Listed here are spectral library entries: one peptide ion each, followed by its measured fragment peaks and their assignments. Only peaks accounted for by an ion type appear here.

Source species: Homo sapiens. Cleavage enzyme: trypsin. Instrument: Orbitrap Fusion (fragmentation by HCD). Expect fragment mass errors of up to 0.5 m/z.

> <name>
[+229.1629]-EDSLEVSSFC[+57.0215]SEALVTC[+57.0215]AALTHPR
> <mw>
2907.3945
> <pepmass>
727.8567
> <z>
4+
m/e intensity assignment
272.21 17 y2
409.33 8 y3
474.41 14 b2
510.39 15 y4
543.34 9 b3-H2O
561.40 32 b3
562.37 10 b3 13C
623.43 8 y5
646.47 13 a4 or y12-H2O²⁺
674.49 36 b4
675.46 13 b4 13C
694.55 16 y6
695.70 8 y6 13C
765.58 12 y7
775.56 13 a5
803.56 100 b5
804.57 36 b5 13C
902.62 20 b6
925.59 21 y8
926.58 10 y8 13C
989.66 7 b7
1026.68 47 y9
1027.65 25 y9 13C
1058.60 11 b8-H2O
1125.80 35 y10
1126.79 18 y10 13C
1238.86 15 y11
1239.88 8 y11 13C
1309.88 10 y12
Confidence: 99%

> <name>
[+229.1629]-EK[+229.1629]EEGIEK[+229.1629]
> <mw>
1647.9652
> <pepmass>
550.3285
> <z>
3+
m/e intensity assignment
359.28 35 b1
376.38 100 y1
423.36 37 b3²⁺
487.75 69 b4²⁺
505.46 50 y2
516.48 48 b5²⁺
544.59 45 precursor-H2O³⁺
637.55 47 b7²⁺
645.82 53 y7²⁺
675.54 65 y4
804.60 37 y5
Confidence: 99%